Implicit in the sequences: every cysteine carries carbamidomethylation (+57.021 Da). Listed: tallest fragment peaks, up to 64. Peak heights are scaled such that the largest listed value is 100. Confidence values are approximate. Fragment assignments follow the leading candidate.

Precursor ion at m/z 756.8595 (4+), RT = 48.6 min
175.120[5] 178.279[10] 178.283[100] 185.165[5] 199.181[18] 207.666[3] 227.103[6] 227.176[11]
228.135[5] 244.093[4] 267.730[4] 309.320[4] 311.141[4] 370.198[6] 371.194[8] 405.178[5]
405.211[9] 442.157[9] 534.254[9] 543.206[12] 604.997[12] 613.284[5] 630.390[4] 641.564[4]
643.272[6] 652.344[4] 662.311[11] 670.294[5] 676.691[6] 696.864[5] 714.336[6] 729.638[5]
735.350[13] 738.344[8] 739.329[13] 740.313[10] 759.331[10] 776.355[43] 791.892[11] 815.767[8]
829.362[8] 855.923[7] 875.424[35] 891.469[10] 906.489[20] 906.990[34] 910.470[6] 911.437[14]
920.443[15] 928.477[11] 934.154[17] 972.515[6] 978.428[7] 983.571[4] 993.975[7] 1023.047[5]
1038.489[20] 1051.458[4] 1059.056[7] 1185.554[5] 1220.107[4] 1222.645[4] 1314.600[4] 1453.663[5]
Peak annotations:
| m/z | ion |
|---|---|
| 776.355 | y6 |
| 875.424 | y7 |
| 1038.489 | y8 |
| 920.443 | b18^2+ |
| 911.437 | b18-H2O^2+ |
| 735.350 | b15^2+ |
| 662.311 | y5 |
| 791.892 | b16^2+ |
| 759.331 | y6-NH3 |
| 405.211 | y3 |
| 442.157 | b5-NH3 |
| 534.254 | y4 |
| 371.194 | internal LQE |
| 993.975 | b19^2+ |
| 855.923 | b17^2+ |
| 405.178 | internal QEF |
| 1185.554 | y9 |
| 175.120 | y1 |
| 670.294 | b14-NH3^2+ |
| 1314.600 | y10 |
| 244.093 | internal DGA |
Ranked matches:
1) QGTDGALAM[+15.9949]AMGHVILQEFYVNQETER - 45%
2) QGTDGALAMAM[+15.9949]GHVILQEFYVNQETER - 45%
Neutral mass: 3023.409 Da

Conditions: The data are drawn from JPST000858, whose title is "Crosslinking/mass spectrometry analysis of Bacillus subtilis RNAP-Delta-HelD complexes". Sample details: organism: Bacillus subtilis; material: purified RNA polymerase complex; genotype: RNAP from helD and rpoE (delta) deletion strain; treatment: delta added; extract: SEC-enriched crosslinked peptides; fraction: SEC fraction 5. The proteins underwent trypsin digestion. What were the spectra measured on? Orbitrap Fusion Lumos.